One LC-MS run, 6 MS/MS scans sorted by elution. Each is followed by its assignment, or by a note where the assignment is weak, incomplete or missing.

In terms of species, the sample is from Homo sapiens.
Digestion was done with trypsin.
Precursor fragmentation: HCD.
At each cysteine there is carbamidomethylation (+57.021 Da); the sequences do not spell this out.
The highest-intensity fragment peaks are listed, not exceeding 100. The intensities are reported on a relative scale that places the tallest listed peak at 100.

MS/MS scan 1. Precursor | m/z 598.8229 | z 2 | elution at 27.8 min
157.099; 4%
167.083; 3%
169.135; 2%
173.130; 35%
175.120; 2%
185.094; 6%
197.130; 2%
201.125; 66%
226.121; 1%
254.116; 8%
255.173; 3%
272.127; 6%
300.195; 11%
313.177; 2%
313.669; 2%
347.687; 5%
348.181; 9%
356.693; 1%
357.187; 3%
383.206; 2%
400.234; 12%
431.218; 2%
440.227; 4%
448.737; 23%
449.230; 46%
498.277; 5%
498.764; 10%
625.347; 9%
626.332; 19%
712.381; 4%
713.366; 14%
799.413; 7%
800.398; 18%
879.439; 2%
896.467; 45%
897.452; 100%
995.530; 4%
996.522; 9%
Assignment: SIVPSSPQ(deam)PQR
Est. probability: 0.98
Modified residues: deamidation on Q8 | Backbone bonds with an ion: 7 of 10 | Protein: Stromal interaction molecule 2 (STIM2, Q9P246)
Identified fragments:
175.120 → y1
400.234 → y3
626.332 → y5
313.669 → y5^2+
713.366 → y6
357.187 → y6^2+
800.398 → y7
897.452 → y8
449.230 → y8^2+
996.522 → y9
498.764 → y9^2+
201.125 → b2
300.195 → b3
383.206 → y3-NH3
348.181 → y6-H2O^2+
879.439 → y8-H2O
440.227 → y8-H2O^2+
173.130 → a2
157.099 → int. PS-CO
167.083 → int. PS-H2O
169.135 → int. VP-CO
185.094 → int. PS
197.130 → int. VP
226.121 → int. PQ
254.116 → int. PSS-H2O
272.127 → int. PSS

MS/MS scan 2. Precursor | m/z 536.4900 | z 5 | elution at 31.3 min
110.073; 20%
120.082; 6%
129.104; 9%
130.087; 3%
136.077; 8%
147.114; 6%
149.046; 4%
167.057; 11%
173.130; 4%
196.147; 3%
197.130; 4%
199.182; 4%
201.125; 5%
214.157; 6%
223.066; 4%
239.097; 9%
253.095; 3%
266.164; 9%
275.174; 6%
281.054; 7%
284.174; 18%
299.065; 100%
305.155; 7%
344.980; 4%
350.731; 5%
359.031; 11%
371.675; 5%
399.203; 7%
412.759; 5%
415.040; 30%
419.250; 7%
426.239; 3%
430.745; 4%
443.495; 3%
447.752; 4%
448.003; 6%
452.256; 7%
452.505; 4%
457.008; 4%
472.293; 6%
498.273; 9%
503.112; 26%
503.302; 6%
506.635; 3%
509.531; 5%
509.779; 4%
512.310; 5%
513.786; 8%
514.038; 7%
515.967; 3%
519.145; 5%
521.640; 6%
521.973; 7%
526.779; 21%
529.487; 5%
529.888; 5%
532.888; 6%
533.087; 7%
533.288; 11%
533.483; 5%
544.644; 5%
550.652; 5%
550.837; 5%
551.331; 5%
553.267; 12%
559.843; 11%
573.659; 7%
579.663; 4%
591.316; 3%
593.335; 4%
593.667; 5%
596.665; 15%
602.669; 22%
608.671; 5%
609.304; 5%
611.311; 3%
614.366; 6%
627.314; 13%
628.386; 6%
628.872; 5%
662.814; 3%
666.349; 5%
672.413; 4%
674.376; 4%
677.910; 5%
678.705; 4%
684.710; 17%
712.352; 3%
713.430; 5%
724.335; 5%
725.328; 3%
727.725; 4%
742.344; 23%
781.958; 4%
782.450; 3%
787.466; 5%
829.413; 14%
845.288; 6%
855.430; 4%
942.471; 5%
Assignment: KKRSTVFGTLHVAHSSSLDEVDHK
Est. probability: 0.99
Modified residues: none | Backbone bonds with an ion: 18 of 23 | Protein: Stromal interaction molecule 2 (STIM2, Q9P246)
Identified fragments:
147.114 → y1
284.174 → y2
399.203 → y3
498.273 → y4
627.314 → y5
742.344 → y6
371.675 → y6^2+
855.430 → y7
942.471 → y8
662.814 → y12^2+
712.352 → y13^2+
611.311 → y17^3+
129.104 → b2^2+
350.731 → b6^2+
503.302 → b9^2+
559.843 → b10^2+
419.250 → b11^3+
677.910 → b12^2+
713.430 → b13^2+
781.958 → b14^2+
521.640 → b14^3+
550.652 → b15^3+
579.663 → b16^3+
608.671 → b17^3+
684.710 → b19^3+
727.725 → b20^3+
130.087 → y1-NH3
266.164 → y2-H2O
609.304 → y5-H2O
305.155 → y5-H2O^2+
724.335 → y6-H2O
550.837 → b10-H2O^2+
551.331 → b10-NH3^2+
532.888 → parent-H2O^5+
533.087 → parent-NH3^5+
110.073 → imm. H
120.082 → imm. F
521.973 → b14^3+ iso1
533.288 → parent-NH3^5+ iso1

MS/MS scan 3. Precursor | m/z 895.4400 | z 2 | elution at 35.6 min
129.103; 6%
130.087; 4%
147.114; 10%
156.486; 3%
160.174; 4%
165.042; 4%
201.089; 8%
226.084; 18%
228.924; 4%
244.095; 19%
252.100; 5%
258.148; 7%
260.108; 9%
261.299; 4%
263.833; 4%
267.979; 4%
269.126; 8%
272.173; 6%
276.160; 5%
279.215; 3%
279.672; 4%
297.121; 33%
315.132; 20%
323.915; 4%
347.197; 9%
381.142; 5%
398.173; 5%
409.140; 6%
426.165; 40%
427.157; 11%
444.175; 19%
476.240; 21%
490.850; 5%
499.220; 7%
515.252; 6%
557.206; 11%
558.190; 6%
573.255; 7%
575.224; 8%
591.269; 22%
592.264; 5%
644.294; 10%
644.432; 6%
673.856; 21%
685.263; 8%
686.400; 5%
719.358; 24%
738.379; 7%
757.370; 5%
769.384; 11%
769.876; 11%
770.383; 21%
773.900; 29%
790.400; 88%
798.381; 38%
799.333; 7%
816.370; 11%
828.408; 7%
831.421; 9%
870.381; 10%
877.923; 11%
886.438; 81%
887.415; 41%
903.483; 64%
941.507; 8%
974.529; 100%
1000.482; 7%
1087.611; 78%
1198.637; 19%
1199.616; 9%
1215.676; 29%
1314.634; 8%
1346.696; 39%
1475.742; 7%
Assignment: QN(deam)AEMQLAIAKDEAEK
Est. probability: 0.75
Other candidates: Q(deam)NAEMQLAIAKDEAEK [0.25]
Too few site-determining ions to place the modification firmly.
Protein: Stromal interaction molecule 2 (STIM2, Q9P246)
Identified fragments under the best match:
147.114 → y1
276.160 → y2
347.197 → y3
476.240 → y4
591.269 → y5
719.358 → y6
790.400 → y7
903.483 → y8
974.529 → y9
1087.611 → y10
1215.676 → y11
1346.696 → y12
673.856 → y12^2+
1475.742 → y13
738.379 → y13^2+
773.900 → y14^2+
831.421 → y15^2+
244.095 → b2
315.132 → b3
444.175 → b4
575.224 → b5
816.370 → b7
887.415 → b8
1000.482 → b9
1199.616 → b11
1314.634 → b12
129.103 → y1-H2O
130.087 → y1-NH3
258.148 → y2-H2O
573.255 → y5-H2O
1198.637 → y11-NH3
226.084 → b2-H2O
297.121 → b3-H2O
426.165 → b4-H2O
427.157 → b4-NH3
557.206 → b5-H2O
558.190 → b5-NH3
685.263 → b6-H2O
799.333 → b7-NH3
870.381 → b8-NH3
886.438 → parent-H2O^2+
201.089 → int. AE
260.108 → int. MQ

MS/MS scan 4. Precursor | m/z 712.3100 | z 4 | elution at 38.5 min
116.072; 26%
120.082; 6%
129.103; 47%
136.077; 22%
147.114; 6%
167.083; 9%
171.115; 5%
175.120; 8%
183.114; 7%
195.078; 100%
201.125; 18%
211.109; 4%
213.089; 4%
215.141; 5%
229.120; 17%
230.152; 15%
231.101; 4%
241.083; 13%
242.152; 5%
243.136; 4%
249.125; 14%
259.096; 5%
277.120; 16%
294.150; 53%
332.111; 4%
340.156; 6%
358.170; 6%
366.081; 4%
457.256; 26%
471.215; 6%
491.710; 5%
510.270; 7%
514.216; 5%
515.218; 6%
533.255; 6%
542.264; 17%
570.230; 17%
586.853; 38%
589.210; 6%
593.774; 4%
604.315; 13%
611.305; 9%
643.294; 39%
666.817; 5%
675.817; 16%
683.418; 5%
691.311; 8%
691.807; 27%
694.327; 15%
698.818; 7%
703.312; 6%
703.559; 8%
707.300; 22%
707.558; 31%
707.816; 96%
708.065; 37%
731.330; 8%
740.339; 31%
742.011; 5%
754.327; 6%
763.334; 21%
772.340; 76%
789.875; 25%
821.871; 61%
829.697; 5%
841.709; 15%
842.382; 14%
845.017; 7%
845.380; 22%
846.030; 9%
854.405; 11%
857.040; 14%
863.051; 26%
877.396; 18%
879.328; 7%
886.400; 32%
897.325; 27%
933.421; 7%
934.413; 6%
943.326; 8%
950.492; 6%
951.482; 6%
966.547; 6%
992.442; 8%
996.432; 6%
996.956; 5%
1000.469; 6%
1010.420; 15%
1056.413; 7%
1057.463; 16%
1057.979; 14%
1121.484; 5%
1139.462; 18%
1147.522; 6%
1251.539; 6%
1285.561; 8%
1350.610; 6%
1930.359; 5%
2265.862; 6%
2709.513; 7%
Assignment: QMDDDKDGGIEVEESDEFIREDM(ox)K
Est. probability: 0.90
Modified residues: oxidation on M23 | Backbone bonds with an ion: 11 of 23 | Protein: Stromal interaction molecule 2 (STIM2, Q9P246)
Identified fragments:
147.114 → y1
294.150 → y2
694.327 → y5
542.264 → y8^2+
1285.561 → y10
643.294 → y10^2+
707.816 → y11^2+
772.340 → y12^2+
515.218 → y12^3+
821.871 → y13^2+
886.400 → y14^2+
1057.463 → y18^2+
863.051 → y22^3+
129.103 → y1-H2O
230.152 → y2-CH4SO
277.120 → y2-NH3
533.255 → y8-H2O^2+
675.817 → y11-CH4SO^2+
698.818 → y11-H2O^2+
740.339 → y12-CH4SO^2+
763.334 → y12-H2O^2+
789.875 → y13-CH4SO^2+
877.396 → y14-H2O^2+
934.413 → y15-NH3^2+
708.065 → parent-NH3^4+
332.111 → int. ESD
120.082 → imm. F

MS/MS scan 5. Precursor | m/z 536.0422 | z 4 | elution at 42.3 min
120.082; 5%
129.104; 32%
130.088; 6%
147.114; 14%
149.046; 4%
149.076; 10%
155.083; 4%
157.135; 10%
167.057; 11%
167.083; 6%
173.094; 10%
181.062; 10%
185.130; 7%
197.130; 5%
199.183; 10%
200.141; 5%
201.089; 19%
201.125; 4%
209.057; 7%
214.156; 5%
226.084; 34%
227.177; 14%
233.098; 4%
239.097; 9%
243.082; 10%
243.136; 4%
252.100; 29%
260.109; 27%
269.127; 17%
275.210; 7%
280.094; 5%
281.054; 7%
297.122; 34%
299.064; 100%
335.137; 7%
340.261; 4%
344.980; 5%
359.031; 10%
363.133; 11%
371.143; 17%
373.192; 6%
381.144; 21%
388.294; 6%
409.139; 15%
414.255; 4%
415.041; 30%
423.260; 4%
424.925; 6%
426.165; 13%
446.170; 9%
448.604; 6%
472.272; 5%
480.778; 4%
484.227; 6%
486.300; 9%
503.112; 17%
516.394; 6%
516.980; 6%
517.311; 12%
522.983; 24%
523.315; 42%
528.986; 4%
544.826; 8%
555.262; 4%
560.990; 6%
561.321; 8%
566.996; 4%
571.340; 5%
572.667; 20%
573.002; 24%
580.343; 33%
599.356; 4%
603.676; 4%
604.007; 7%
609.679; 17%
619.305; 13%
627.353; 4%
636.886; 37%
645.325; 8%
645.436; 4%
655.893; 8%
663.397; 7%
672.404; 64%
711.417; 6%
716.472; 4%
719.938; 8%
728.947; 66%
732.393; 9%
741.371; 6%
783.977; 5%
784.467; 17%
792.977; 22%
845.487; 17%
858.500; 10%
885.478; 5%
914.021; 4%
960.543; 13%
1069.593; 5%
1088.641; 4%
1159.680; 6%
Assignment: (pyro)-QNAEMQLAIAKDEAEKIKK
Est. probability: 0.99
Modified residues: cyclisation to pyroglutamate on the N-terminus | Backbone bonds with an ion: 17 of 18 | Protein: Stromal interaction molecule 2 (STIM2, Q9P246)
Identified fragments:
147.114 → y1
275.210 → y2
388.294 → y3
516.394 → y4
645.436 → y5
716.472 → y6
423.260 → y7^2+
960.543 → y8
480.778 → y8^2+
1088.641 → y9
544.826 → y9^2+
1159.680 → y10
580.343 → y10^2+
636.886 → y11^2+
424.925 → y11^3+
672.404 → y12^2+
448.604 → y12^3+
728.947 → y13^2+
486.300 → y13^3+
792.977 → y14^2+
528.986 → y14^3+
858.500 → y15^2+
572.667 → y15^3+
226.084 → b2
297.122 → b3
426.165 → b4
129.104 → y1-H2O
130.088 → y1-NH3
414.255 → y7-H2O^2+
571.340 → y10-H2O^2+
663.397 → y12-H2O^2+
719.938 → y13-H2O^2+
783.977 → y14-H2O^2+
784.467 → y14-NH3^2+
914.021 → y16-H2O^2+
209.057 → b2-NH3
280.094 → b3-NH3
409.139 → b4-NH3
269.127 → a3
157.135 → int. LA-CO
173.094 → int. AE-CO
185.130 → int. LA
200.141 → int. AK
201.089 → int. AE
260.109 → int. MQ
373.192 → int. MQL
573.002 → y15^3+ iso1

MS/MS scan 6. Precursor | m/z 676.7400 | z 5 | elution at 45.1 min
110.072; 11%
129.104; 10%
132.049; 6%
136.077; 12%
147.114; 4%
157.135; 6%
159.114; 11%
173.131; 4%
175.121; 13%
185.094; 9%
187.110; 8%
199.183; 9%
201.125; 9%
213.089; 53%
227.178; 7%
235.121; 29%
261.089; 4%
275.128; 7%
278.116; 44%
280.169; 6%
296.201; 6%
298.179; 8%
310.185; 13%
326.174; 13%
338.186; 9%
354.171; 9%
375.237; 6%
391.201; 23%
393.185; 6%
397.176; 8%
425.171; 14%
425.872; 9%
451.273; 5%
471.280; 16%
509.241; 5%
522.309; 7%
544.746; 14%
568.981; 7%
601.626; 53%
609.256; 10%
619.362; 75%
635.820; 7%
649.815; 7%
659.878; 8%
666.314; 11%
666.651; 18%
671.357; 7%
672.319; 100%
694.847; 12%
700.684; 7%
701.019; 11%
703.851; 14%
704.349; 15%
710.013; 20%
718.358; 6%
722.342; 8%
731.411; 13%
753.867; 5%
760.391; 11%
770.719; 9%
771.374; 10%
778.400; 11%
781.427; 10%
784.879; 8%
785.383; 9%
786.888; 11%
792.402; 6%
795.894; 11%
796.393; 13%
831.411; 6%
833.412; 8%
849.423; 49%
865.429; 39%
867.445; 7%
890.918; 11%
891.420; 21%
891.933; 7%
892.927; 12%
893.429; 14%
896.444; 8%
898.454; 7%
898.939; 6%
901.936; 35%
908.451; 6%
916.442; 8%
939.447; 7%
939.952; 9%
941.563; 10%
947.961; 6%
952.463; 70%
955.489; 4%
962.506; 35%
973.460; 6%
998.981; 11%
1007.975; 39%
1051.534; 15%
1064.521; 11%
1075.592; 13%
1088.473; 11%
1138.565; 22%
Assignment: HPHHPQHTPHSLPSPDPDILSVSSCPALYR
Est. probability: 0.90
Modified residues: only the fixed ones | Backbone bonds with an ion: 12 of 29 | Protein: Stromal interaction molecule 2 (STIM2, Q9P246)
Identified fragments:
175.121 → y1
338.186 → y2
451.273 → y3
522.309 → y4
619.362 → y5
310.185 → y5^2+
235.121 → b2
509.241 → b4
703.851 → b12^2+
795.894 → b14^2+
901.936 → b16^2+
601.626 → b16^3+
1007.975 → b18^2+
672.319 → b18^3+
1064.521 → b19^2+
710.013 → b19^3+
354.171 → b3-H2O
694.847 → b12-H2O^2+
786.888 → b14-H2O^2+
892.927 → b16-H2O^2+
893.429 → b16-NH3^2+
280.169 → int. SLP-H2O
298.179 → int. SLP
326.174 → int. PDI
397.176 → int. PSPD
425.171 → int. PDPD
609.256 → int. PSPDPD
110.072 → imm. H
136.077 → imm. Y
704.349 → b12^2+ iso1
796.393 → b14^2+ iso1